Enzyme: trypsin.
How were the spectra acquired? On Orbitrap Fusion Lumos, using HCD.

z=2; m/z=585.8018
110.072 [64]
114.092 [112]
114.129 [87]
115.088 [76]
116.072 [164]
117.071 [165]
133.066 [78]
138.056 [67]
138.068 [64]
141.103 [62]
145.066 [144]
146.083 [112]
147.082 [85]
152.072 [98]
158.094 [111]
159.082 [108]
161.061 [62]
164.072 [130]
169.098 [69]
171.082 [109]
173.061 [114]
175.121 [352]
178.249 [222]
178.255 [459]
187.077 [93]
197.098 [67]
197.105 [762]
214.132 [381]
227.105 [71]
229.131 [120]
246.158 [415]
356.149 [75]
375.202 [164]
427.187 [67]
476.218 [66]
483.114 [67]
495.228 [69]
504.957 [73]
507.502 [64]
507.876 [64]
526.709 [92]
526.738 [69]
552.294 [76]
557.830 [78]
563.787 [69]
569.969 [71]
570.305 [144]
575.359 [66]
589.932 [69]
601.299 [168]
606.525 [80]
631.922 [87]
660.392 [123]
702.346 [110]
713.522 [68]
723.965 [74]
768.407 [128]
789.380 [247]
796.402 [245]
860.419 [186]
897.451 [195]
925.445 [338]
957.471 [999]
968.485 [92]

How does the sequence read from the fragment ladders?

The 2+ precursor at m/z 585.8018 corresponds to a neutral mass of 1169.589 Da.

y ladder, starting at 19.018 for water plus a proton, read from the C-terminus:
y1 175.121: +156.103 = R
y2 246.158: +71.037 = A
y3 375.202: +129.044 = E
y5 601.299: +226.097 = a gap that fits E + P (order open)
y6 702.346: +101.047 = T
y7 789.380: +87.034 = S
y8 860.419: +71.039 = A
y9 957.471: +97.052 = P
Whole peptide (MH+) minus the last y ion: 213.13 = a gap that fits G + R, or N + V (order open)

Starting from a proton (1.007), the b series reads from the N-terminus:
b2 214.132: +213.125 = a gap that fits G + R, or N + V (order open)
b? 570.305: +356.173 = residues left unassigned
b? 796.402: +226.097 = a gap that fits E + P (order open)
b? 925.445: +129.043 = E
The gap from the last b ion to the whole peptide (MH+, less water) is 227.14, which corresponds to a gap that fits A + R, or L/I + N, or Q + V (order open)

Partial sequence: [213.125 Da]PAST[226.097 Da]EAR.

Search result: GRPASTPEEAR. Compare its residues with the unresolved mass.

213.125 = GR (calculated 213.123)
226.097 = PE (calculated 226.095)
The whole peptide comes to 1169.579 Da, against 1169.589 measured.

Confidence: confident, 99%
Explained peaks: y(9) 957.47; b(2)-NH3 197.11; y(2) 246.16; b(2) 214.13; y(1) 175.12; b(9) 925.45; y(7) 789.38; b(8) 796.40; a(9) 897.45; y(8) 860.42; y(5) 601.30; y(3) 375.20; b(6) 570.31; a(8) 768.41; y(2)-NH3 229.13; y(1)-NH3 158.09; y(6) 702.35; b(6)-H2O 552.29; internal PEE 356.15; internal PE 227.11; internal PA 169.10; internal PEEA 427.19; internal PA-CO 141.10